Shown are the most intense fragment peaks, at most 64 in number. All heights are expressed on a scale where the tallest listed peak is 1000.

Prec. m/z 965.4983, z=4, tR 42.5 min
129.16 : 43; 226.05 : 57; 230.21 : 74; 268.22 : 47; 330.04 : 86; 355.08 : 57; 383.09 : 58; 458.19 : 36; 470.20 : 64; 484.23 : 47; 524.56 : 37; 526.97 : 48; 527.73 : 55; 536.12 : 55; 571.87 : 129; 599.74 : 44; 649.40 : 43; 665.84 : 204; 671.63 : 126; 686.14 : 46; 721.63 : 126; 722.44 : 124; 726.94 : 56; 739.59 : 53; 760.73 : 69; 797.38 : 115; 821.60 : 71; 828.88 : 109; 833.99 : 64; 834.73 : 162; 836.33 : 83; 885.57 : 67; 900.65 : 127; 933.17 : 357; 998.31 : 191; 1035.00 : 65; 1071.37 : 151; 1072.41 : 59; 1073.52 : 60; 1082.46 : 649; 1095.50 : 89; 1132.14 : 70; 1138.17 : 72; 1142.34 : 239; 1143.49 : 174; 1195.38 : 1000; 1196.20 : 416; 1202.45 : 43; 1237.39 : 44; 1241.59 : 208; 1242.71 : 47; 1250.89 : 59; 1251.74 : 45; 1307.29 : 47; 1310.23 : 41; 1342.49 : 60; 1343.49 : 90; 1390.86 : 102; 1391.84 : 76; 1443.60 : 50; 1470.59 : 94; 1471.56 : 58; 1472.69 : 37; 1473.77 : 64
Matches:
  (ac)-SEAEPRETEAVTQPEPAPEIHKPDIVPPRNQINK	strong, 90%
PTMs: acetylation on the N-terminus
Chemical formula: C167H268N48O57
Mass error: +2.4 ppm
Cleavages seen: 10 of 33
Protein match: Y-box-binding protein 2-B (ybx2-b, P45441)
Protein positions: 2-35
Residues whose order the peaks leave open: S1-A3, E4-E9, P14-E15, P16-A17, P18-I20, H21-K22, P23-K34
Fragment annotation: 1195.38 y21++, 1082.46 y19++, 933.17 b17++, 1142.34 b10, 1241.59 b11, 665.84 y17+++, 998.31 y17++, 1143.49 b10 iso1, 1071.37 b9, 571.87 b10++, 900.65 y24-H2O+++, 671.63 b12++, 721.63 y19+++, 797.38 y21+++, 828.88 y14++, 1390.86 y12, 1470.59 b13, 330.04 b3, 1391.84 y12 iso1, 1342.49 b12, 1072.41 b9 iso1, 1471.56 b13 iso1, 536.12 b9++, 1242.71 b11 iso1

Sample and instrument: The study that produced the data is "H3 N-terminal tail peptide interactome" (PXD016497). organism=Xenopus laevis. Conditions of this sample: material: egg extract; extract: biotinylated H3.3 N-terminal tail peptide pull-down, streptavidin beads. The proteins were cleaved with trypsin. MS instrument: Orbitrap Fusion | fragmentation: HCD. Fragment tolerance: 0.5 m/z.